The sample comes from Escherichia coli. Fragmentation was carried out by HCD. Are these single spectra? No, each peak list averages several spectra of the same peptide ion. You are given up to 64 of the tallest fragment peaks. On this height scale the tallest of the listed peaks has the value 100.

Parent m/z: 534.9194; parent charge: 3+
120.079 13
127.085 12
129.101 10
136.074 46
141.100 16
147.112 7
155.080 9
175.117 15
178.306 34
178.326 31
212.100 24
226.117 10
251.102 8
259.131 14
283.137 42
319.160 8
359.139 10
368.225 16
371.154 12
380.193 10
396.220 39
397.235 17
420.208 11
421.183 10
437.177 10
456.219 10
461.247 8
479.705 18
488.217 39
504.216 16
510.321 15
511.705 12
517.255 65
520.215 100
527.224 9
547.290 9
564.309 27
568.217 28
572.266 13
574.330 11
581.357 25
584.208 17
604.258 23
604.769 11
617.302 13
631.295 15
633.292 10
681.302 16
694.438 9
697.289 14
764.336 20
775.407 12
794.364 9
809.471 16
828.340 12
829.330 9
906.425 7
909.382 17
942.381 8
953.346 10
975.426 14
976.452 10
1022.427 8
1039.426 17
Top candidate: GPQLPAPNMLM[Oxidation]M[Oxidation]DR
Conf.: likely
Next best: GPQLPAPNM[Oxidation]LMM[Oxidation]DR, long shot; GPQLPAPNM[Oxidation]LM[Oxidation]MDR, long shot
Positional isomers that this scan does not fully resolve.
Source protein: 3-hydroxydecanoyl-[acyl-carrier-protein] dehydratase (fabA, P0A6Q3); Organism: Escherichia coli
Peaks accounted for, assuming the first: 175.117 [y1]; 437.177 [y3]; 584.208 [y4]; 697.289 [y5]; 828.340 [y6]; 942.381 [y7]; 1039.426 [y8]; 520.215 [y8 2+]; 604.258 [y10 2+]; 155.080 [b2]; 283.137 [b3]; 396.220 [b4]; 564.309 [b6]; 775.407 [b8]; 906.425 [b9]; 633.292 [y5-CH4SO]; 764.336 [y6-CH4SO]; 975.426 [y8-CH4SO]; 488.217 [y8-CH4SO 2+]; 511.705 [y8-NH3 2+]; 572.266 [y10-CH4SO 2+]; 547.290 [b6-NH3]; 127.085 [a2]; 368.225 [a4]; 380.193 [int. PAPN]; 456.219 [int. PNML]; 604.769 [y10 2+ isotope]; 829.330 [y6 isotope]